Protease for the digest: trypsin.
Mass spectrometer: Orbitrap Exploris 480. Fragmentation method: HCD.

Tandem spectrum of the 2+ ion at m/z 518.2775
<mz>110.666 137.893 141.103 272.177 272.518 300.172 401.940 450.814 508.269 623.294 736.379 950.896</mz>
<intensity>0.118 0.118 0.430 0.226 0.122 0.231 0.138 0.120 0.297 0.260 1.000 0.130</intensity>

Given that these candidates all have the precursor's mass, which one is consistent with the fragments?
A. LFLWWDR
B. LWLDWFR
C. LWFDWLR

Answer: B
The b and y ions that match come to 0 for A, 4 for B and 2 for C.

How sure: firm
Peak annotations: 272.177 -> a2 | 300.172 -> b2 | 508.269 -> y3 | 623.294 -> y4 | 736.379 -> y5